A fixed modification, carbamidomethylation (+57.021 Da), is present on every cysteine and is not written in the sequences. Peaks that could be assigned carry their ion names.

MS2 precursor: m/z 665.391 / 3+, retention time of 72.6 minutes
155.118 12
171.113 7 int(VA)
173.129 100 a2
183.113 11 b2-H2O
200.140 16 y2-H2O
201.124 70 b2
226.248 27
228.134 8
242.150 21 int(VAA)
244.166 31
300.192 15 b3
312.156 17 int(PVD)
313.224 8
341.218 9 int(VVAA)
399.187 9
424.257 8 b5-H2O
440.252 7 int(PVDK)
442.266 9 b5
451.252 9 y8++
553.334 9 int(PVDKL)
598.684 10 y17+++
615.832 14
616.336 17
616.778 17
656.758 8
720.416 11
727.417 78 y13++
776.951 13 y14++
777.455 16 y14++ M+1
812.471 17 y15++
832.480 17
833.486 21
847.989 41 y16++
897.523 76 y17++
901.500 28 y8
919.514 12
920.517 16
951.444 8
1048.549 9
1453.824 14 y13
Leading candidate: TVVAAVPVDKLPLESKEAK
ID confidence: fairly high
Lower-ranked matches: nothing close
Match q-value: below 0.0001 | Neutral mass: 1993.151 Da | Residues whose order the peaks leave open: T1-V2, P7-L11, P12-K19

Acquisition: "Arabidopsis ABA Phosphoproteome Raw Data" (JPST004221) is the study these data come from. The biological material was derived from Arabidopsis thaliana. The sample: strain: Col-0; genotype: wild type; material: shoot; treatment: abscisic acid (ABA); dose: 50 µM; time: 90 min; extract: phosphopeptide enrichment (HAMMOC). enzyme=trypsin. Instrument = Q Exactive; fragmentation = HCD.